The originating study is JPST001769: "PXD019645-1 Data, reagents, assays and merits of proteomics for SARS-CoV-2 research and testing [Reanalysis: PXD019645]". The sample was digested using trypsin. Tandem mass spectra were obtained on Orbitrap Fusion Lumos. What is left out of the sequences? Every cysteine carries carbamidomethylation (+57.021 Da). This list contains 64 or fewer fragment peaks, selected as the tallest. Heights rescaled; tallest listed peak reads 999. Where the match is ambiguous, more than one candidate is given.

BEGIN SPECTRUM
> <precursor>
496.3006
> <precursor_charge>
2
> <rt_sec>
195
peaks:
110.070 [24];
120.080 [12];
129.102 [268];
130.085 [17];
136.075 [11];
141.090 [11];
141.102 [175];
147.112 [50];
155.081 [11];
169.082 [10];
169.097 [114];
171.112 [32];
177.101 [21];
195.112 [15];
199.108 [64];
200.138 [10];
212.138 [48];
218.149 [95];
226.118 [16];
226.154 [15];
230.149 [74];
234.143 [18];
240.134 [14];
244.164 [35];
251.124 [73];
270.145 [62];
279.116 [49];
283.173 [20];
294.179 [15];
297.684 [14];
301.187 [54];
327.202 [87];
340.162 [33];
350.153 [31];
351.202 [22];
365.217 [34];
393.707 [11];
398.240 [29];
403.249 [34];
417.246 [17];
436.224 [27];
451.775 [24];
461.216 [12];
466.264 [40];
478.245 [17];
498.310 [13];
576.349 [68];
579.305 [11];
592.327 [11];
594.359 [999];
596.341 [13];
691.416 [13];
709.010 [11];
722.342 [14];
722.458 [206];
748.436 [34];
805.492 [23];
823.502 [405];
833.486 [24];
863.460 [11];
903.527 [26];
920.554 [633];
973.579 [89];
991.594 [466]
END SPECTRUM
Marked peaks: 147.112 y1, 244.164 y2, 301.187 y3, 594.359 y6, 297.684 y6(2+), 722.458 y7, 823.502 y8, 920.554 y9, 169.097 b2, 270.145 b3, 398.240 b4, 691.416 b7, 748.436 b8, 129.102 y1-H2O, 130.085 y1-NH3, 226.154 y2-H2O, 805.492 y8-H2O, 403.249 y8-H2O(2+), 903.527 y9-NH3, 451.775 y9-H2O(2+), 141.102 a2, 991.594 parent, 155.081 int. GP, 171.112 int. PT-CO, 195.112 int. PP, 199.108 int. PT, 212.138 int. TK-H2O, 230.149 int. TK, 294.179 int. PPV, 327.202 int. PTK, 351.202 int. PPVG
Interpretation: APTKPPVGPK, 0.99
Calculated monoisotopic mass: 990.5862 Da
Mass error: +0.4 ppm
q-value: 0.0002